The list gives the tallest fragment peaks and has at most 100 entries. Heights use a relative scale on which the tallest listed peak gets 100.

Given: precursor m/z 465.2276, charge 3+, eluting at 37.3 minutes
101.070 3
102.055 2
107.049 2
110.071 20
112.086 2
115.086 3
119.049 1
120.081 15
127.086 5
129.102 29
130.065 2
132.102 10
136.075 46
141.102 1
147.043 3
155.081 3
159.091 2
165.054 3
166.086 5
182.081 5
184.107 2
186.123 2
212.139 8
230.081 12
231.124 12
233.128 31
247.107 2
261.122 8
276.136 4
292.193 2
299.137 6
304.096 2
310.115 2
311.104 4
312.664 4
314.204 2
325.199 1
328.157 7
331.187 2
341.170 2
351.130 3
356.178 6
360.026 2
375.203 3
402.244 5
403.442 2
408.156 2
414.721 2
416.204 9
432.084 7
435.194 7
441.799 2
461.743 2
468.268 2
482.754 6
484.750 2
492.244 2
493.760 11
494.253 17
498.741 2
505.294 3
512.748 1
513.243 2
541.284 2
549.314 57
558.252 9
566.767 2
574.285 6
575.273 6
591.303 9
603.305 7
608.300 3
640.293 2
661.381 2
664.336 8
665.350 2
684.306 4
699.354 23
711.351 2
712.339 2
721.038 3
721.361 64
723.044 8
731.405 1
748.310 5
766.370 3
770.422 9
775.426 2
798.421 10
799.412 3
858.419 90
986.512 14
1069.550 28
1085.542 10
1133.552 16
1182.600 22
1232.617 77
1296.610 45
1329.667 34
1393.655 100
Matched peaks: 166.086 is y_1+ +F, 549.314 is y_4+ +LRN, 664.336 is y_5+ +D, 721.361 is y_6+ +G, 858.419 is y_7+ +H, 986.512 is y_8+ +K, 493.760 is y_8++, 1133.552 is y_9+ +M[+15.9949], 1296.610 is y_10+ +Y, 261.122 is b_2+ +PY, 408.156 is b_3+ +M[+15.9949], 484.750 is y_8-H2O++, 1069.550 is y_9-CH4SO+, 1232.617 is y_10-CH4SO+, 640.293 is y_10-NH3++, 328.157 is b_5-H2O++, 233.128 is a_2+, 276.136 is int. M[+15.9949]K, 310.115 is int. HGD, 311.104 is int. YM[+15.9949], 110.071 is Imm-H, 112.086 is Imm-R-NH3, 120.081 is Imm-F, 136.075 is Imm-Y
Best match: PYM[+15.9949]KHGDLRNF
Match probability: 99%
PTMs: oxidation on M3
Formula: C62H92N18O17S
Monoisotopic mass: 1392.6609 Da
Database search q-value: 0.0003
Species: Homo sapiens
Order not shown by the fragments: L8-N10

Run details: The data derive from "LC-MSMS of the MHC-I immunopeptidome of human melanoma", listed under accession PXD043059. The material is from Homo sapiens. Conditions of this sample: extract: MHC class I immunoprecipitated peptides. Protease treatment was omitted before the peptides were measured. Instrument used: orbitrap.